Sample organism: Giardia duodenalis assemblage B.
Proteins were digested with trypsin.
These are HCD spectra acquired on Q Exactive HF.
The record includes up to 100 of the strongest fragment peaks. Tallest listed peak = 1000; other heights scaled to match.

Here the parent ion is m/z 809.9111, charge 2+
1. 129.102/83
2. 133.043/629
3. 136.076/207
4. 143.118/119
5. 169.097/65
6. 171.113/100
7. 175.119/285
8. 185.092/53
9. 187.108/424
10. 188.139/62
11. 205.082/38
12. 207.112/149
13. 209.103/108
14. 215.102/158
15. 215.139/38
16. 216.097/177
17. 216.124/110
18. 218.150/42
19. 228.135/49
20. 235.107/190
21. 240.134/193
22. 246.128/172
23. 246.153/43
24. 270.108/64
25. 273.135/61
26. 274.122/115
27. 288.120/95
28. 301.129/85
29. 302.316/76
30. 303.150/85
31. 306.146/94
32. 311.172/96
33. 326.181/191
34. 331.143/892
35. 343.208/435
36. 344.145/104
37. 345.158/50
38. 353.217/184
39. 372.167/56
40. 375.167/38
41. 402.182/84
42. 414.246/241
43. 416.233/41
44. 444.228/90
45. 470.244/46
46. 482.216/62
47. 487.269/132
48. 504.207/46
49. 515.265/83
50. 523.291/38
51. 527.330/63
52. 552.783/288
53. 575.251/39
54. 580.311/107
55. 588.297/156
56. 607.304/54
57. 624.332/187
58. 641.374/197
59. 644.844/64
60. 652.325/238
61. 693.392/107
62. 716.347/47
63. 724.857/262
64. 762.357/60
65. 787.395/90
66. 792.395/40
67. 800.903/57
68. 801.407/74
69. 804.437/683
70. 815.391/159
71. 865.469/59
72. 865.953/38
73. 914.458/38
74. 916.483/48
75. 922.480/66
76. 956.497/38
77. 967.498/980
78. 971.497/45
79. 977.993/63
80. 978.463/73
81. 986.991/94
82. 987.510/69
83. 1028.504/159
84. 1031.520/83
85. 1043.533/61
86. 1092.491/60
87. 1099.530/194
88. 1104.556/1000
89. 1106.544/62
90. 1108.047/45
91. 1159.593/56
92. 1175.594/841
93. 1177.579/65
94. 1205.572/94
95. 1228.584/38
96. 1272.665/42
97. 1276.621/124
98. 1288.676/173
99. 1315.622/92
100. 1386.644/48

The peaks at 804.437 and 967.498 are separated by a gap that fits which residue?
Peak-to-peak difference 163.061; matches tyrosine (Y), residue mass 163.063.

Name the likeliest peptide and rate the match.
GLC(cam)IAHYYNLAPAR
Match confidence: 99%

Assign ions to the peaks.
133.043  immonium C(cam)
136.076  immonium Y
143.118  a2+
169.097  internal AP
171.113  b2+
175.119  y1+
209.103  internal AH
228.135  internal NL
240.134  internal APA
246.128  internal LC(cam)-CO
246.153  y2+
273.135  internal HY-CO
274.122  internal LC(cam)
301.129  internal HY
303.150  a3+
326.181  y3-NH3+
331.143  b3+
343.208  y3+
345.158  internal C(cam)IA
353.217  internal LAPA
372.167  internal AHY
414.246  y4+
416.233  a4+
444.228  b4+
482.216  internal C(cam)IAH
487.269  a5+
515.265  b5+
527.330  y5+
552.783  y9++
588.297  y10++
624.332  a6+
641.374  y6+
644.844  y11++
652.325  b6+
716.347  y12-NH3++
724.857  y12++
787.395  a7+
800.903  precursor-H2O++
801.407  precursor-H2O++ isotope
804.437  y7+
815.391  b7+
967.498  y8+
1092.491  b9+
1104.556  y9+
1175.594  y10+
1177.579  a10+
1205.572  b10+
1276.621  b11+
1288.676  y11+
Likely interfering peptide: YAASEAGYDIGSAFAK (2+, m/z 810.88): y2+ 218.150, b2+ 235.107, b3+ 306.146, y5+ 523.291, y6+ 580.311, y7+ 693.392, y10+ 1028.504, y12+ 1228.584, y13+ 1315.622, y14+ 1386.644